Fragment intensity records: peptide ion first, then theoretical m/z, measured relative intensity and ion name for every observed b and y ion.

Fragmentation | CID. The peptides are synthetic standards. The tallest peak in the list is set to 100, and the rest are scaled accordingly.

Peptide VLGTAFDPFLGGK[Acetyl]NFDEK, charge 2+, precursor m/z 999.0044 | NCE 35
1293.647 100 = y11; 936.442 47 = y8; 1408.674 40 = y12; 704.361 22 = b7; 1061.567 21 = b10
1555.743 21 = y13; 1049.526 19 = y9; 892.928 17 = y16++; 652.294 12 = y5; 879.421 11 = y7
948.483 9 = b9; 949.470 8 = y17++; 1626.780 7 = y14; 1721.853 7 = b16; 1118.588 6 = b11
822.399 5 = y6; 1345.715 5 = b13; 1606.826 5 = b15; 391.182 4 = y3; 589.334 4 = b6
442.266 3 = b5; 538.251 3 = y4; 778.375 3 = y13++; 813.894 3 = y14++; 864.417 3 = y15++
1175.609 3 = b12; 1196.595 3 = y10; 1850.896 3 = b17; 801.414 2 = b8; 925.952 2 = b17++
1459.758 2 = b14; 371.229 1 = b4; 1784.849 1 = y16

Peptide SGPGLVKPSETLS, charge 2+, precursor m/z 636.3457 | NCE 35
511.287 100 = b6; 583.824 85 = b12++; 564.319 69 = y11++; 860.472 62 = y8; 1053.557 60 = b11
527.282 55 = b11++; 761.404 54 = y7; 412.219 38 = b5; 952.510 24 = b10; 639.382 9 = b7
219.134 7 = y2; 592.830 6 = y12++; 973.556 5 = y9; 299.135 4 = b4; 320.182 4 = y3
823.467 4 = b9; 449.224 2 = y4; 476.759 2 = b10++; 536.256 2 = y5; 1030.578 2 = y10
1166.642 2 = b12; 381.206 1 = y7++; 487.282 1 = y9++; 515.793 1 = y10++; 736.435 1 = b8

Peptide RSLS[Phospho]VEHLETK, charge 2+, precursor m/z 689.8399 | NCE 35
1131.519 100 = b9; 627.346 98 = y5; 248.160 82 = y2; 616.787 78 = b10++; 623.291 62 = b5
490.287 60 = y4; 566.263 56 = b9++; 756.389 55 = y6; 855.457 54 = y7; 244.140 48 = b2
752.334 46 = b6; 445.200 42 = b7++; 1135.539 42 = y9; 889.393 39 = b7; 1002.477 37 = b8
568.273 35 = y9++; 377.203 30 = y3; 357.224 22 = b3; 1022.455 22 = y8; 524.223 19 = b4
501.742 16 = b8++; 1222.572 11 = y10; 1232.567 10 = b10; 376.671 9 = b6++; 428.232 8 = y7++
611.789 8 = y10++; 511.731 7 = y8++; 314.177 5 = y5++; 378.698 2 = y6++

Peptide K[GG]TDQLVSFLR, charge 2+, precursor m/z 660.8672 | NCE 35
522.303 100 = y4; 621.372 58 = y5; 799.431 54 = b6; 977.541 52 = y8; 734.456 32 = y6
700.362 24 = b5; 862.515 24 = y7; 587.278 22 = b4; 435.271 19 = y3; 573.811 15 = b9++
459.220 14 = b3; 1078.589 14 = y9; 1146.615 13 = b9; 288.203 12 = y2; 344.193 12 = b2
886.463 12 = b7; 1033.531 9 = b8; 400.219 8 = b6++; 489.274 7 = y8++; 539.798 7 = y9++
517.269 5 = b8++; 311.190 2 = y5++; 350.685 1 = b5++

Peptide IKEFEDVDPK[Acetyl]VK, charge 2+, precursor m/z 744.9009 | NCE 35
513.340 100 = y4; 976.462 81 = b8; 1247.615 35 = y10; 1118.573 22 = y9; 842.462 18 = y7
971.504 15 = y8; 688.359 14 = y11++; 727.435 14 = y6; 628.366 11 = y5; 861.435 11 = b7
762.367 9 = b6; 371.229 7 = b3; 647.340 7 = b5; 1342.689 6 = b11; 242.186 3 = b2
518.297 3 = b4; 1243.620 3 = b10; 622.314 2 = b10++; 671.848 2 = b11++; 416.287 1 = y3

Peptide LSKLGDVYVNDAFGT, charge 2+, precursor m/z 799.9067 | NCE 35
740.378 100 = b14++; 713.419 75 = b7; 975.551 59 = b9; 886.394 44 = y8; 711.867 32 = b13++
876.483 32 = b8; 723.331 23 = y7; 1275.658 22 = b12; 614.351 18 = b6; 624.262 17 = y6
1204.621 12 = b11; 1089.594 11 = b10; 743.365 9 = y14++; 985.463 9 = y9; 442.302 8 = b4
1270.595 7 = y12; 499.324 6 = b5; 699.849 6 = y13++; 1422.726 6 = b13; 324.155 5 = y3
510.219 5 = y5; 638.333 5 = b12++; 329.218 4 = b3; 602.814 4 = b11++; 1157.511 4 = y11
357.213 3 = b7++; 395.193 3 = y4; 488.279 3 = b9++; 1100.490 3 = y10; 545.301 2 = b10++
1479.748 2 = b14; 1398.690 1 = y13

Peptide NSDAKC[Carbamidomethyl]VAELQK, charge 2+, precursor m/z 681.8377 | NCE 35
847.434 100 = y7; 581.300 97 = y10++; 624.816 67 = y11++; 588.335 53 = y5; 517.298 47 = y4
516.241 33 = b5; 388.255 26 = y3; 775.340 26 = b7; 846.377 24 = b8; 1216.563 24 = b11
975.529 22 = y8; 1088.504 19 = b10; 523.787 10 = y9++; 687.404 10 = y6; 275.171 9 = y2
488.214 3 = b9++; 608.785 2 = b11++; 544.756 1 = b10++

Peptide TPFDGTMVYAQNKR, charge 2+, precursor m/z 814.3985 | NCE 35
779.416 100 = y6; 715.348 55 = y12++; 1167.594 55 = y10; 878.484 52 = y7; 584.301 46 = y10++
616.353 46 = y5; 750.313 35 = b7; 1009.525 35 = y8; 641.814 32 = y11++; 763.875 31 = y13++
461.203 20 = b4; 1282.621 20 = y11; 545.315 18 = y4; 727.343 15 = b13++; 1110.572 15 = y9
1453.678 11 = b13; 417.257 9 = y3; 555.790 9 = y9++; 1429.689 9 = y12; 619.272 8 = b6
505.266 6 = y8++; 518.225 6 = b5; 346.176 5 = b3; 1012.444 5 = b9; 303.214 3 = y2
1083.482 3 = b10; 849.381 2 = b8; 1211.540 2 = b11; 1325.583 2 = b12

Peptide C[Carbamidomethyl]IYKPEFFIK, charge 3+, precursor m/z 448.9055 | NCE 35
536.297 100 = y8++; 780.429 30 = y6; 274.122 8 = b2; 390.718 8 = y6++; 592.839 6 = y9++
437.185 5 = b3; 554.334 4 = y4; 599.802 4 = b9++; 147.113 3 = y1; 407.265 3 = y3
454.766 3 = y7++; 543.260 2 = b8++; 1085.512 2 = b8; 260.197 1 = y2; 469.726 1 = b7++
683.376 1 = y5

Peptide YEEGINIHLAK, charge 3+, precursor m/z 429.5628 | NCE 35
497.788 100 = y9++; 293.113 34 = b2; 562.309 22 = y10++; 468.293 8 = y4; 695.420 7 = y6
348.214 6 = y6++; 331.234 4 = y3; 404.756 4 = y7++; 581.377 3 = y5; 147.113 2 = y1
218.150 2 = y2; 422.156 2 = b3; 433.266 2 = y8++; 479.177 2 = b4; 535.269 1 = b9++
706.304 1 = b6